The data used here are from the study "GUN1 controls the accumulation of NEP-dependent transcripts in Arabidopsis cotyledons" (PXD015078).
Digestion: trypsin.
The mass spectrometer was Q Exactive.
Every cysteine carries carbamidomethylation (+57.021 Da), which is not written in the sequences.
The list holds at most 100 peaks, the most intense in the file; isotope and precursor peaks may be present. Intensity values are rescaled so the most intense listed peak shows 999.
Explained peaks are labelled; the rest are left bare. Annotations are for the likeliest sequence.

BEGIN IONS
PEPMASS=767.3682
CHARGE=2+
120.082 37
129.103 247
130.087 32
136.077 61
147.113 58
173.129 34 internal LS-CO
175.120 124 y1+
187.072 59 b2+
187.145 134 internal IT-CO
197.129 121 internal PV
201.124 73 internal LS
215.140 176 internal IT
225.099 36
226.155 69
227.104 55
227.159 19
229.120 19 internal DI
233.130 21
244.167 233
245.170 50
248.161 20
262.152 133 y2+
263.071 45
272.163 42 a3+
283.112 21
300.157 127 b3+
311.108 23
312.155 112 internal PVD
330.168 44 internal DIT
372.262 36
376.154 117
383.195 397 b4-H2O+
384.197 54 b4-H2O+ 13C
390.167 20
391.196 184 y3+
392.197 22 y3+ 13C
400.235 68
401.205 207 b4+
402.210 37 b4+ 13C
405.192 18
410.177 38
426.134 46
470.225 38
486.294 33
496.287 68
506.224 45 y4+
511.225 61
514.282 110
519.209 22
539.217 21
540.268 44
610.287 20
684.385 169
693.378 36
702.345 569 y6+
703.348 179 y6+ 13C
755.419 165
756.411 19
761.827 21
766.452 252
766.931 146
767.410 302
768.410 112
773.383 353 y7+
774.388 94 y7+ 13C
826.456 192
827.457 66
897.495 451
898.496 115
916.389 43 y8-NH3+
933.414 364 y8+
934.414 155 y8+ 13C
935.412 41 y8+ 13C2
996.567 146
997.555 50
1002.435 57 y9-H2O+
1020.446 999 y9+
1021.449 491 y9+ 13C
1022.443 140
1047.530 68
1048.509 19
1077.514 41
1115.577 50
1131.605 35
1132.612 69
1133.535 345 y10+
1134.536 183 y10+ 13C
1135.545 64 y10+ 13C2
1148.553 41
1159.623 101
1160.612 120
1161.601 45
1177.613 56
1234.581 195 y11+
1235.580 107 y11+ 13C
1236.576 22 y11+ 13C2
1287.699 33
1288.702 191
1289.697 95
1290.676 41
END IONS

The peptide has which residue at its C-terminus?
Arginine [R].

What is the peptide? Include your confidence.
ADITLSCAPVDESR, probability 0.99

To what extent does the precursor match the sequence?
A theoretical m/z of 767.3643 puts the error at +5.1 ppm.

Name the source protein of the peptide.
Glucose-1-phosphate adenylyltransferase large subunit 3, chloroplastic (APL3, P55231), residues 236 to 249 (other genes whose proteins hold it: 2).